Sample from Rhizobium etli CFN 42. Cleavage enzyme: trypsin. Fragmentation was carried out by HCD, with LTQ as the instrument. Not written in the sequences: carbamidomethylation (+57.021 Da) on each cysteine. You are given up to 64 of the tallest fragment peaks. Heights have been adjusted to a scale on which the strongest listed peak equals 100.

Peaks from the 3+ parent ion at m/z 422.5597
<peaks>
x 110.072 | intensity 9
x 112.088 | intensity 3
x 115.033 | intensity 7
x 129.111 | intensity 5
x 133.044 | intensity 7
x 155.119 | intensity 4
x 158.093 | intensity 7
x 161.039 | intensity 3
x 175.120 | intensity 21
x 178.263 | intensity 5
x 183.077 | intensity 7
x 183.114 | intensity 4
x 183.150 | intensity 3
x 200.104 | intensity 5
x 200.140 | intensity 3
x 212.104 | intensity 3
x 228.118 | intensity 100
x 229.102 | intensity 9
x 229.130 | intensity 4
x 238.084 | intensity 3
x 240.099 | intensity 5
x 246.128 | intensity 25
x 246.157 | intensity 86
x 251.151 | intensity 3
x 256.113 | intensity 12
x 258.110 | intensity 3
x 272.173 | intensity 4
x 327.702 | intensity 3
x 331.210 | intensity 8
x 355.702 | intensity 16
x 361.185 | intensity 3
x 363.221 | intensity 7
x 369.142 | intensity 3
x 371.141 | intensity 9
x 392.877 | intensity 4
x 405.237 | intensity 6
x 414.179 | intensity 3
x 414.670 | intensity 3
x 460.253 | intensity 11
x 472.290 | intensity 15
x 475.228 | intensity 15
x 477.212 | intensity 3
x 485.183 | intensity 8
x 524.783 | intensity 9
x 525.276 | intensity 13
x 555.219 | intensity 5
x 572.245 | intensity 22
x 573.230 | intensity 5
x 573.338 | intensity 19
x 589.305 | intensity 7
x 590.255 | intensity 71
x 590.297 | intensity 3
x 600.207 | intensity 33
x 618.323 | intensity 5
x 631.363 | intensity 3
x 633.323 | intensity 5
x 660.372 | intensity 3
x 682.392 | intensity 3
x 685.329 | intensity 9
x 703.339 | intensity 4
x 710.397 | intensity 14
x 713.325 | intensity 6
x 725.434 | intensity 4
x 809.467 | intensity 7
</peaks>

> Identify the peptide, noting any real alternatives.
AQQEVHLEGVR (99%)

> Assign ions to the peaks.
- y1, 175.120
- y5, 573.338
- y6(2+), 355.702
- y6, 710.397
- y9-NH3(2+), 525.276
- y4, 460.253
- H immonium, 110.072
- y9-H2O(2+), 524.783
- y3, 331.210
- y10-NH3(2+), 589.305
- y7, 809.467
- b2-NH3, 183.077
- y1-NH3, 158.093
- y7(2+), 405.237
- b2, 200.104
- R-NH3 immonium, 112.088

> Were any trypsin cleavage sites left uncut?
No missed cleavages.